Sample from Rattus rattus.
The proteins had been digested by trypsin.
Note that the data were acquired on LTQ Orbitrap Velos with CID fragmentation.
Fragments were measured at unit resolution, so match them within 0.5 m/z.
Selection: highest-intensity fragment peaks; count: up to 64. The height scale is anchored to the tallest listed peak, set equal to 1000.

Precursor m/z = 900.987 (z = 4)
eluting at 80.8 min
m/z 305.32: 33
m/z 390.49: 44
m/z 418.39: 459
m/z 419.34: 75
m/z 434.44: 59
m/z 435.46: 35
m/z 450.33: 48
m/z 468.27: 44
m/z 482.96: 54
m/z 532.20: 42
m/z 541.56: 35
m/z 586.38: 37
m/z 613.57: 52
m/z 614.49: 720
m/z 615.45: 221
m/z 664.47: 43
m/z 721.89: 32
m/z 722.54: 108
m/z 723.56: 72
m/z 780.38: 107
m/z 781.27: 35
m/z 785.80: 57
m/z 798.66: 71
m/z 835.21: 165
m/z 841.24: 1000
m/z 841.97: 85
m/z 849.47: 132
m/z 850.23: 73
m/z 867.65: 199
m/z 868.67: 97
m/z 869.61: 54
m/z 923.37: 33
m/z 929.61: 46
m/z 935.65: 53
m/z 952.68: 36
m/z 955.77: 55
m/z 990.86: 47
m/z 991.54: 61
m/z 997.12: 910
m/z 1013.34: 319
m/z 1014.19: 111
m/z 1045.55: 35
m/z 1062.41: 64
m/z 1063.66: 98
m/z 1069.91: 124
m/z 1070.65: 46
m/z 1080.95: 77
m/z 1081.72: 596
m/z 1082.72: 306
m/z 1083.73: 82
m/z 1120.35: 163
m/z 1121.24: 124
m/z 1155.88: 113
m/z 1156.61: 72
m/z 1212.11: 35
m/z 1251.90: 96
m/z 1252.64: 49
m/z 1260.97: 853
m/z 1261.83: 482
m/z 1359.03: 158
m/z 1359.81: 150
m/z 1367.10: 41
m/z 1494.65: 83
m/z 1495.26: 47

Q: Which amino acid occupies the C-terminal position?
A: Arginine (R)

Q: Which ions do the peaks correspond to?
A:
  722.54 y6
  849.47 y14 2+
  955.77 y16 2+
  1013.34 y17 2+
  1069.91 y18 2+
  1120.35 y19 2+
  1155.88 y20 2+
  1212.11 y21 2+
  1260.97 y22 2+
  841.24 y22 3+
  1359.03 y24 2+
  1494.65 y27 2+
  418.39 b1
  614.49 b3
  798.66 b5
  1081.72 b8
  952.68 b16 2+
  1080.95 b18 2+
  1367.10 b23 2+
  1251.90 y22-H2O 2+
  867.65 b6-H2O
  1063.66 b8-H2O
  390.49 a1
  586.38 a3
  835.21 y22-H2O 3+ or y22-NH3 3+
  419.34 b1 isotope
  615.45 b3 isotope
  868.67 b6-H2O isotope
  1082.72 b8 isotope

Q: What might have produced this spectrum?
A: (+304.21)-IPVPSSPVPIATIDLVQQQTEDVM(+15.99)PHIEAR
Certainty: 99%
Next best: none

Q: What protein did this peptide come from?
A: Major facilitator superfamily domain-containing protein 6 (Mfsd6, A6INV8, Rattus norvegicus), residues 642 to 671.